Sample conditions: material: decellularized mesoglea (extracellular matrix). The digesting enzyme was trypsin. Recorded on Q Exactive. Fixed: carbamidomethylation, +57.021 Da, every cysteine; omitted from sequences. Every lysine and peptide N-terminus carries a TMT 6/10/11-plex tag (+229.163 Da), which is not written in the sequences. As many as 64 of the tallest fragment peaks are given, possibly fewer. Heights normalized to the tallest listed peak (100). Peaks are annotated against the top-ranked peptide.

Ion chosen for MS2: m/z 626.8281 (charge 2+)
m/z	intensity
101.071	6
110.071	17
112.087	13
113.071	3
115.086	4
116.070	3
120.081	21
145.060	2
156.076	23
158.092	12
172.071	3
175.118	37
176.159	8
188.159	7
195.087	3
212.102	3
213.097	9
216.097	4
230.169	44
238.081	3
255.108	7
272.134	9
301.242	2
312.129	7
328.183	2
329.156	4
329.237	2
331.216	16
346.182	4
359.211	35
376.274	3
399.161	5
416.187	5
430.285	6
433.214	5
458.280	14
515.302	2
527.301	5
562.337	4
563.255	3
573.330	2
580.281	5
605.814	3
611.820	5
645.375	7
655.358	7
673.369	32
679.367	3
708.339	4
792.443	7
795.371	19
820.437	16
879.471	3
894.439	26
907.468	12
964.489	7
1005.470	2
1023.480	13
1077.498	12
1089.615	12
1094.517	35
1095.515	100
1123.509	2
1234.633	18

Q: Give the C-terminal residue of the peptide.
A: Residue: arginine (R).

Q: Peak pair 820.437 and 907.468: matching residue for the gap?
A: Observed 87.031, residue mass 87.032, matched to serine (S).

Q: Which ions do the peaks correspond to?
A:
y1	175.118
y3	346.182
y4	433.214
y5	580.281
y6	708.339
y7	795.371
y8	894.439
b1	359.211
b2	458.280
b4	673.369
b5	820.437
b6	907.468
b7	964.489
y1-NH3	158.092
y2-NH3	272.134
y3-NH3	329.156
y4-NH3	416.187
y5-NH3	563.255
b3-H2O	527.301
b4-H2O	655.358
a1	331.216
a2	430.285
a4	645.375
a5	792.443
a6	879.471
internal SG	145.060
internal GN	172.071
internal SQ	216.097
imm. Q	101.071
imm. R-NH3	112.087
imm. F	120.081
tag ion	230.169

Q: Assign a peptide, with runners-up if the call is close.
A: EVSQFSGNR
Match confidence: very high

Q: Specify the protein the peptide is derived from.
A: Phosphatidylinositol 3-kinase catalytic subunit type 3 (NEMVEDRAFT_v1g91901, A7RSD9), residues 554 to 562; the same sequence is also encoded elsewhere (other genes: 1).

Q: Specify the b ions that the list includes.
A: b1, b2, b4, b5, b6 and b7.

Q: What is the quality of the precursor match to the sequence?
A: The theoretical value, m/z 626.8278, yields a relative error of +0.5 ppm.